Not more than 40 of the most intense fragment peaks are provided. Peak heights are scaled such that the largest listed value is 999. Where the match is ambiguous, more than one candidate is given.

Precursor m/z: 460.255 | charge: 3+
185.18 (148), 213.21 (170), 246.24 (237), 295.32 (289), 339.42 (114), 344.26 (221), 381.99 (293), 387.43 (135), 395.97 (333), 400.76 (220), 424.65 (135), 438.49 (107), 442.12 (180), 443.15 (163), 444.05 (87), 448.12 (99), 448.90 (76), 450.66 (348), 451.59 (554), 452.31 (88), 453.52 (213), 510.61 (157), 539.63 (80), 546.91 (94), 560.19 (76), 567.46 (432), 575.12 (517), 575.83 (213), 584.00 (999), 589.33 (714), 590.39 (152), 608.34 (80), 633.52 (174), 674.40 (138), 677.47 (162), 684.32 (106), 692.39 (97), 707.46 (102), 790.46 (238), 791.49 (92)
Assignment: LVQHAQIPMDVK (prob. 99%)
PTMs: none
Chemical formula: C61H103N17O17S
Share of listed intensity explained: 57%
Cleavages seen: 6 of 11
Precursor neutral mass: 1377.743 Da
Stretches of unproven order: Q3-H4, A5-Q6, P8-D10, V11-K12
Ions assigned:
y2	246.24
y5	589.33
y5 2+	295.32
y8 2+	451.59
y10 2+	584.00
y11 2+	633.52
b2	213.21
b6	677.47
b6 2+	339.42
b7	790.46
b7 2+	395.97
b10 2+	567.46
y3-NH3	344.26
a2	185.18
y5 iso1	590.39
b7 iso1	791.49

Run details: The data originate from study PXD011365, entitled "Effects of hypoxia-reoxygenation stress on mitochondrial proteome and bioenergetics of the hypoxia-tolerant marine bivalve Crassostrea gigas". Biological source: Magallana gigas. Experimental condition: material: gill mitochondria; extract: phosphoprotein-enriched mitochondrial proteins. Protease for the digest: trypsin. Low-resolution MS/MS; allow 0.5 m/z on fragment masses.